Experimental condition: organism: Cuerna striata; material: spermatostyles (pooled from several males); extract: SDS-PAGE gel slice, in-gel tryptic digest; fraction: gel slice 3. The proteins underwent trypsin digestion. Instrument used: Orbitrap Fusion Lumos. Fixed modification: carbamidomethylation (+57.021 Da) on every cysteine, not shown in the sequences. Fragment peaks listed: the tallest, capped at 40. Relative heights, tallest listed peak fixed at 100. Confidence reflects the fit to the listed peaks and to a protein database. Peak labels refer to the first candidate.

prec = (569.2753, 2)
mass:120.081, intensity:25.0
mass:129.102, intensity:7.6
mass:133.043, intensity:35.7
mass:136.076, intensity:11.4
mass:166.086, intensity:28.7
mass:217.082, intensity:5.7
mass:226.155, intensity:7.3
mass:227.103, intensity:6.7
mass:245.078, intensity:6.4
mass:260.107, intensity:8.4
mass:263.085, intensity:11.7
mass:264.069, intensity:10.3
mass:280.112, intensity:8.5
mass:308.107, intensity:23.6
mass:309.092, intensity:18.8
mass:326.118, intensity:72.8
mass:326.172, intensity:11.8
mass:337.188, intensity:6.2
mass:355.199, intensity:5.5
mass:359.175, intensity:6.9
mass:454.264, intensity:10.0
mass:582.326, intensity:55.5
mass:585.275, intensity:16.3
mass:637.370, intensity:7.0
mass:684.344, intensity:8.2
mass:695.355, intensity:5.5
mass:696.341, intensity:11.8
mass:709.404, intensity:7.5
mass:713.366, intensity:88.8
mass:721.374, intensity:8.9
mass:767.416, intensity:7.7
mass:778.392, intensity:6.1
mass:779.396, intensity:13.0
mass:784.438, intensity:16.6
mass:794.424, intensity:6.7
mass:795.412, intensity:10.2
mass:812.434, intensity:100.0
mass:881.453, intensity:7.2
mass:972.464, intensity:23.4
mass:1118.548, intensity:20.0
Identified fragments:
m/z 166.086: y1
m/z 326.118: y2
m/z 226.155: b2
m/z 355.199: b3
m/z 454.264: b4
m/z 582.326: b5
m/z 713.366: b6
m/z 812.434: b7
m/z 972.464: b8
m/z 308.107: y2-H2O
m/z 337.188: b3-H2O
m/z 695.355: b6-H2O
m/z 696.341: b6-NH3
m/z 794.424: b7-H2O
m/z 795.412: b7-NH3
m/z 784.438: a7
m/z 227.103: int. PE
m/z 260.107: int. QM
m/z 326.172: int. PEV
m/z 359.175: int. VQM
m/z 585.275: int. PEVQM
m/z 684.344: int. PEVQMV
m/z 120.081: imm. F
m/z 133.043: imm. C(cam)
Call: KPEVQMVCF [very strong]
Mods: only the fixed ones | Formula: C50H80N12O14S2 | Order not fixed by the main ion series: K1-P2